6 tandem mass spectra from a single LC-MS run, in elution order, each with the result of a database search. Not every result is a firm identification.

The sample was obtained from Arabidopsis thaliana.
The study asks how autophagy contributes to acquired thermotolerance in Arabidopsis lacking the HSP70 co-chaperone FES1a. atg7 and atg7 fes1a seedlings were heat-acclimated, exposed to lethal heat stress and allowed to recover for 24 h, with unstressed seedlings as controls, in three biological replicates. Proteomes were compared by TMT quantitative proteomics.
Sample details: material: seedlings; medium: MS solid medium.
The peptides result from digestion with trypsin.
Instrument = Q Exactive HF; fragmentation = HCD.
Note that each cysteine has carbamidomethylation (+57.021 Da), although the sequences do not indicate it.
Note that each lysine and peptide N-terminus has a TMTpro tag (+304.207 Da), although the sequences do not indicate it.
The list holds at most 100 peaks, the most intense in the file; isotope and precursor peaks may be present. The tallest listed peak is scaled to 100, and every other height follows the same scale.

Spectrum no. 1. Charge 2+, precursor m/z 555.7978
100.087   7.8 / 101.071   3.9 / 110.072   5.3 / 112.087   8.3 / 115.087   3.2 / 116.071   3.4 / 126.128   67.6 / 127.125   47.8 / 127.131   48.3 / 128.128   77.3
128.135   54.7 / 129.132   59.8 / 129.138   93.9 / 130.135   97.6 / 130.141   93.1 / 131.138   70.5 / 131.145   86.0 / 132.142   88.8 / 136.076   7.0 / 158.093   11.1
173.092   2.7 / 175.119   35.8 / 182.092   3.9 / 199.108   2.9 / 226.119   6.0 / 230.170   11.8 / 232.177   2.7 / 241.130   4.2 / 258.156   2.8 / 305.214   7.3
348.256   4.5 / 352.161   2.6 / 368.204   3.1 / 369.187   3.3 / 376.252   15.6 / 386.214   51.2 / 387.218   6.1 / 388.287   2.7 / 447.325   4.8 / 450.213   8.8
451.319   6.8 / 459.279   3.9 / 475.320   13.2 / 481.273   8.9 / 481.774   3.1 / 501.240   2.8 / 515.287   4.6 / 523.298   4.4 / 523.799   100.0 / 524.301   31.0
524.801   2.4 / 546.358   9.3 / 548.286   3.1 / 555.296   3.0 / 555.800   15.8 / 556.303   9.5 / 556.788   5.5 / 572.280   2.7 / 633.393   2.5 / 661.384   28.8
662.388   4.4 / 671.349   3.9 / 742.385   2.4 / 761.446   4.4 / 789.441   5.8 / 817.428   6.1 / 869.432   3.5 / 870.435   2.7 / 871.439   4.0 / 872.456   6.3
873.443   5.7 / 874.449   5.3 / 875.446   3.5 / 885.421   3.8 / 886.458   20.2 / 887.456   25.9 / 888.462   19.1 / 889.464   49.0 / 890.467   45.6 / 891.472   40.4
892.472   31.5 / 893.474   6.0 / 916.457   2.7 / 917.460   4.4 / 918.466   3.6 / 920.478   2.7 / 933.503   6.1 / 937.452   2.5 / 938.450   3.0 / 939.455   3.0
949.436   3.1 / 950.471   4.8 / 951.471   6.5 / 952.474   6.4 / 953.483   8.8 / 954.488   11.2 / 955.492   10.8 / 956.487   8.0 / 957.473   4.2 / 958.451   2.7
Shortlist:
#1 AVADQM(+15.99)R (likely, 70%)
#2 none of these (long shot, 30%)
Fragment annotation:
prec-64^2: 523.80
reporter: 130.14
reporter: 129.14
reporter: 130.14
reporter: 132.14
reporter: 131.15
reporter: 128.13
reporter: 131.14
reporter: 126.13
reporter: 129.13
reporter: 128.14
y3-64: 386.21
reporter: 127.13
reporter: 127.13
y1: 175.12
prec-64^2 M+1: 524.30
b4: 661.38
prec^2: 555.80
b1: 376.25
b2: 475.32
y1-17: 158.09
prec^2 M+1: 556.30
b3: 546.36
y3: 450.21
Imm-R-17: 112.09
intact tag: 305.21
y3-64 M+1: 387.22
b5: 789.44
a2: 447.33
a1: 348.26
a5: 761.45
b4 M+1: 662.39
Imm-Q: 101.07
y6-64: 671.35
y4-64: 501.24
y2-64: 258.16
y5-64: 572.28
a4: 633.39
prec-64^2 M+2: 524.80

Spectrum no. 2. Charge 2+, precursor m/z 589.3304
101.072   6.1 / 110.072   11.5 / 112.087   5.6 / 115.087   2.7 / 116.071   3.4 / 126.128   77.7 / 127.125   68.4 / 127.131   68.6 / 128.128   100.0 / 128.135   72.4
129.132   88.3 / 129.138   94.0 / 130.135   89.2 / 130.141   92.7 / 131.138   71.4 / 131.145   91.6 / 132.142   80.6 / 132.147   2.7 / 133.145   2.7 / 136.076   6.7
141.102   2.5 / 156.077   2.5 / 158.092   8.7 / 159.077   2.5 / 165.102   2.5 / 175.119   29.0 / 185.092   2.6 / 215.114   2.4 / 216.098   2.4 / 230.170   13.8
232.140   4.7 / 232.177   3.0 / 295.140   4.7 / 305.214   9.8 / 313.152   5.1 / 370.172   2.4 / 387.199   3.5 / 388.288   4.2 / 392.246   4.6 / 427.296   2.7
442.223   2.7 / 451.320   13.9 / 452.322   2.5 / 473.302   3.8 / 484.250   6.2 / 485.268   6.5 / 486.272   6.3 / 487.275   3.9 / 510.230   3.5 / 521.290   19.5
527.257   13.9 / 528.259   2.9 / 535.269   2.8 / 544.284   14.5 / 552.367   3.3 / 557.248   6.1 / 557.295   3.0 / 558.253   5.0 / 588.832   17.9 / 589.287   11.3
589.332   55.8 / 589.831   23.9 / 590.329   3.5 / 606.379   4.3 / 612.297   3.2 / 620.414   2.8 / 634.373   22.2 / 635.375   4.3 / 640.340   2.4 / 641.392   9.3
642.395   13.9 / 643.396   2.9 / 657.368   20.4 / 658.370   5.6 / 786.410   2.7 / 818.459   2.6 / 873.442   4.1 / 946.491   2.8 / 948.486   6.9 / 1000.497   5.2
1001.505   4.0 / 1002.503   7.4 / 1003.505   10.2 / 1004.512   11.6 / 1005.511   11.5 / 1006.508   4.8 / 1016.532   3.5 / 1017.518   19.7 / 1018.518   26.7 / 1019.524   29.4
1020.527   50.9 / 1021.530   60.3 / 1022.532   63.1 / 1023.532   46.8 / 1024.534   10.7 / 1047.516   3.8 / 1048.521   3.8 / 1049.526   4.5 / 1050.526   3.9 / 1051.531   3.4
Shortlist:
#1 SELPSQGR (very likely, 85%)
#2 none of these (long shot, 15%)
Modified residues: only the fixed ones
Mass error: +3.3 ppm
Fragment annotation:
reporter: 128.13
reporter: 129.14
reporter: 130.14
reporter: 131.15
reporter: 130.14
reporter: 129.13
reporter: 132.14
reporter: 126.13
reporter: 128.14
reporter: 131.14
reporter: 127.13
reporter: 127.13
prec^2: 589.33
y1: 175.12
prec^2 M+1: 589.83
b3: 634.37
y6: 657.37
b2: 521.29
y5: 544.28
y5-17: 527.26
intact tag: 305.21
y1-17: 158.09
Imm-Q: 101.07
y6 M+1: 658.37
Imm-R-17: 112.09
int. PSQ: 313.15
y2: 232.14
int. PSQ-18: 295.14
b1: 392.25
b3 M+1: 635.38
a3: 606.38
prec^2 M+2: 590.33
y5-17 M+1: 528.26
y7: 786.41
reporter: 133.15
reporter: 132.15
b5: 818.46
y2-17: 215.11
y6-17: 640.34
int. PSQG: 370.17

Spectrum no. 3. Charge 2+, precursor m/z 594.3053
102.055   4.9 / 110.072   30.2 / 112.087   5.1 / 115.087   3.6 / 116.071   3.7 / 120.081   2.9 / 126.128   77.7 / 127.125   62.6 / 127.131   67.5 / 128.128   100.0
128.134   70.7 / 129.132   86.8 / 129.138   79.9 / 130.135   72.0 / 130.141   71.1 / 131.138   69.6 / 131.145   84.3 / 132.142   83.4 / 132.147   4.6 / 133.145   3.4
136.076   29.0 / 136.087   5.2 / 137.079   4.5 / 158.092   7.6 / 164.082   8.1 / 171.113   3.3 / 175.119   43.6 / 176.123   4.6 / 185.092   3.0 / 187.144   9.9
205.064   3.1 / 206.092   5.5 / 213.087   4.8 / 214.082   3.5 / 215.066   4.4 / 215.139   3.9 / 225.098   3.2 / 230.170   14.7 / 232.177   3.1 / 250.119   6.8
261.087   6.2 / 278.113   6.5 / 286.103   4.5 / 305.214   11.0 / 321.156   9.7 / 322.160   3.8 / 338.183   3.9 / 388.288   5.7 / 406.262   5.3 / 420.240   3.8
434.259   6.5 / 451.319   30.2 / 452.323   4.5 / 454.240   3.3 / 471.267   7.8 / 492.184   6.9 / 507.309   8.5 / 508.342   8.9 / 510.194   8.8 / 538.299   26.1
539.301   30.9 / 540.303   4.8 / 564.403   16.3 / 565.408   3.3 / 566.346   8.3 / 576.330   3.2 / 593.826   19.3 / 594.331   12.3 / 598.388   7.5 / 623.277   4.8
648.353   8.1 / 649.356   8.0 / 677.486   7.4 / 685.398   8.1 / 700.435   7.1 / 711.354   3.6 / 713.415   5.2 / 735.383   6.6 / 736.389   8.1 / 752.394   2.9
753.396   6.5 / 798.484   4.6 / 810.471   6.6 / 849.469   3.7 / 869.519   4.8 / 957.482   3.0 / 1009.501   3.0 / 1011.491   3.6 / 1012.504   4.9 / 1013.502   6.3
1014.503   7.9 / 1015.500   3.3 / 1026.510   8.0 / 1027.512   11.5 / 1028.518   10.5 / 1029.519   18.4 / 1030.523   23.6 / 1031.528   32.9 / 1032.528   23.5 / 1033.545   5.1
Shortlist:
#1 GDEMYLR (long shot, 35%)
#2 none of these (likely, 65%)
Fragment annotation:
reporter: 128.13
reporter: 129.13
reporter: 131.15
reporter: 132.14
reporter: 129.14
reporter: 126.13
reporter: 130.14
reporter: 130.14
reporter: 128.13
reporter: 131.14
reporter: 127.13
reporter: 127.13
y1: 175.12
Imm-Y: 136.08
intact tag: 305.21
b6 M+1: 1014.50
y1-17: 158.09
b6: 1013.50
Imm-R-17: 112.09
Imm-E: 102.06
reporter: 132.15
y1 M+1: 176.12
Imm-Y M+1: 137.08
y5: 711.35
reporter: 133.15
b6 M+2: 1015.50
Probable second peptide in the scan: EVDSLYR (2+, m/z 593.33): y2 338.18, y4 538.30, b3 648.35, b4 735.38, y6 752.39

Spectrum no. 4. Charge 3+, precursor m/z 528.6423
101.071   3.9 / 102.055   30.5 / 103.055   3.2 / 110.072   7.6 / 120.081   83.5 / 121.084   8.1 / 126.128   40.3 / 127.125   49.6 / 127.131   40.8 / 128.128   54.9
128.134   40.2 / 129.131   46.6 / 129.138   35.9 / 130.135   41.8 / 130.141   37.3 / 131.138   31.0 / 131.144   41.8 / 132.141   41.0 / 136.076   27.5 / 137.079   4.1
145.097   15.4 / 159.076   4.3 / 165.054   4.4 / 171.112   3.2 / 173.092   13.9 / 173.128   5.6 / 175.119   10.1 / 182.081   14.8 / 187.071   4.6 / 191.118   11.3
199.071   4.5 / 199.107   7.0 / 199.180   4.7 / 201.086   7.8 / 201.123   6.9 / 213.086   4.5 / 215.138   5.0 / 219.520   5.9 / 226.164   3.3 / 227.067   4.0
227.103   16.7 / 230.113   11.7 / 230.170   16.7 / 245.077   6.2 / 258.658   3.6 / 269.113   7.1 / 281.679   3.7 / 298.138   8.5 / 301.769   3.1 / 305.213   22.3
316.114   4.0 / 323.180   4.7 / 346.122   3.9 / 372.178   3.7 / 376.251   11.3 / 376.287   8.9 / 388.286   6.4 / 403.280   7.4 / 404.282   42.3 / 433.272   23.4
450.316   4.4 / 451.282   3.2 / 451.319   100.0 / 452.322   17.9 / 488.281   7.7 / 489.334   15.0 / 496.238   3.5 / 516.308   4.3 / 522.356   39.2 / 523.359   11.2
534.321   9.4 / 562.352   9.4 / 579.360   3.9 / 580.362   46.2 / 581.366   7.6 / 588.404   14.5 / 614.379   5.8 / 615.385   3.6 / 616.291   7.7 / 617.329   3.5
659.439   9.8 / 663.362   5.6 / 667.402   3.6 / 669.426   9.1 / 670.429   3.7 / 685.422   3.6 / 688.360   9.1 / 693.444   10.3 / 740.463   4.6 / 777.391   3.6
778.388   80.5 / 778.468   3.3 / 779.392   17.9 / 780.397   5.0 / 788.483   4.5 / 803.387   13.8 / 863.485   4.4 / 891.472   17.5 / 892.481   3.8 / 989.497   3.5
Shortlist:
#1 QTEDLLEK (very likely, 95%)
Modified residues: only the fixed ones
Mass error: -0.8 ppm
Protein match: Bifunctional TH2 protein, mitochondrial (TH2, F4KFT7)
Protein positions: 255-262
Fragment annotation:
y1: 451.32
b4: 778.39
reporter: 128.13
reporter: 127.13
reporter: 129.13
y2: 580.36
reporter: 130.14
reporter: 131.14
reporter: 132.14
reporter: 127.13
reporter: 126.13
reporter: 128.13
reporter: 130.14
reporter: 129.14
reporter: 131.14
Imm-E: 102.06
b1: 433.27
intact tag: 305.21
b4 M+1: 779.39
y1 M+1: 452.32
b5: 891.47
y3: 693.44
y2-18: 562.35
b2: 534.32
y2 M+1: 581.37
b3: 663.36
b4 M+2: 780.40
b2-18: 516.31
int. TED: 346.12
Imm-Q: 101.07
b5 M+1: 892.48
y2-18^2: 281.68
y1^2: 226.16

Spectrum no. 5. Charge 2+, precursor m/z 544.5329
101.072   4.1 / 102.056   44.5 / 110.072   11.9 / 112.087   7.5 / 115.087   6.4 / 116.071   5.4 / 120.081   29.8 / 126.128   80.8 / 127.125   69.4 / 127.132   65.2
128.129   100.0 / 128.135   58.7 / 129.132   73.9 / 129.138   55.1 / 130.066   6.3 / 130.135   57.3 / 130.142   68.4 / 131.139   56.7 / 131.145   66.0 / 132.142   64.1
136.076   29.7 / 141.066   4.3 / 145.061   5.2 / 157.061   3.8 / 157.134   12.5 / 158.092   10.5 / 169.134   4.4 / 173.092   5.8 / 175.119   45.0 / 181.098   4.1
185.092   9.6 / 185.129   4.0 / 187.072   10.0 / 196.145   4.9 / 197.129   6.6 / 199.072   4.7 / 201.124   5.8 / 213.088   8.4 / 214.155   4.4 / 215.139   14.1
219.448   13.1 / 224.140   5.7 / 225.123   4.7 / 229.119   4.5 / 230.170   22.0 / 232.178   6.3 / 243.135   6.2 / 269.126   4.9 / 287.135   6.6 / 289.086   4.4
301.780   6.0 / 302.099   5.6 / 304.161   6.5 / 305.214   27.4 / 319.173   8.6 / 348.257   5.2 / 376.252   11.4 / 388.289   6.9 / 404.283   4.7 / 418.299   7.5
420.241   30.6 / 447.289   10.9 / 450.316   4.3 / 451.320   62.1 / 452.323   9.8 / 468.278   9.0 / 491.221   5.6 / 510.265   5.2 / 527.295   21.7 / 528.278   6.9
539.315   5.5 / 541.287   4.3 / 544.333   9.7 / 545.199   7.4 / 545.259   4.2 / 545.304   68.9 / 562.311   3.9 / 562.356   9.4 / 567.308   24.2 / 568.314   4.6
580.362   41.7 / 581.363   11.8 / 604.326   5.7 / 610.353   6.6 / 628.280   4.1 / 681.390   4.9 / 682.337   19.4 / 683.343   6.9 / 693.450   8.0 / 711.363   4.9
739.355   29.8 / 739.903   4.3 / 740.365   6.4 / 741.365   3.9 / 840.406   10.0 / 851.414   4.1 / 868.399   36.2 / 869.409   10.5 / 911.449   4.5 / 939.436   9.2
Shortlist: no peptide assigned

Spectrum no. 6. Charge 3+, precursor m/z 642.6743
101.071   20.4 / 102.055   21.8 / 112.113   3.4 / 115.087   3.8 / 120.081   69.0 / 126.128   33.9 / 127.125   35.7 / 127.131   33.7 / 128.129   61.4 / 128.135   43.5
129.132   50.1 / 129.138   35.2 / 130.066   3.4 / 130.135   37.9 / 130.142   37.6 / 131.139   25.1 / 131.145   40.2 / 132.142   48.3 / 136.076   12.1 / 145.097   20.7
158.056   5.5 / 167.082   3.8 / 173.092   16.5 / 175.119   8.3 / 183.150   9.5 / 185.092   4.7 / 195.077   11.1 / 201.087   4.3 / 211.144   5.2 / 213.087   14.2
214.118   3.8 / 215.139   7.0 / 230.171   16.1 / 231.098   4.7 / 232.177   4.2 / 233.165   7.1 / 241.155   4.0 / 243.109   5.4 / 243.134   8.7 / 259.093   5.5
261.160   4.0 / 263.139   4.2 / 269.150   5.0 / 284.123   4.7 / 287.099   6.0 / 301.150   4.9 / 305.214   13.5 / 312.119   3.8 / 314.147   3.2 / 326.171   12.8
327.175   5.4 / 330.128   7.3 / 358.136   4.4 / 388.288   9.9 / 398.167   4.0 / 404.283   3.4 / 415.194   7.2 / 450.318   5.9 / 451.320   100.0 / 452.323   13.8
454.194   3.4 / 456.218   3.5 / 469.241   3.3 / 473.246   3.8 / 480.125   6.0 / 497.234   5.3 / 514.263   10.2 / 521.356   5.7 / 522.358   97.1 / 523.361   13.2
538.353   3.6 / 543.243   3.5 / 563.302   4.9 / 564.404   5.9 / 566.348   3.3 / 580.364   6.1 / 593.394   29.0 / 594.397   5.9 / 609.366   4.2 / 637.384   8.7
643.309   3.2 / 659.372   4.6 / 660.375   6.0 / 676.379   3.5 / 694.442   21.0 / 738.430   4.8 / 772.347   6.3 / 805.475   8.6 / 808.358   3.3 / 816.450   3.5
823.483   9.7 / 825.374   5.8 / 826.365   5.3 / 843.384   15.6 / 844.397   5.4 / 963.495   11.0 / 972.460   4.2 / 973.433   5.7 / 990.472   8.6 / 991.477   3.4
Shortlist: unidentified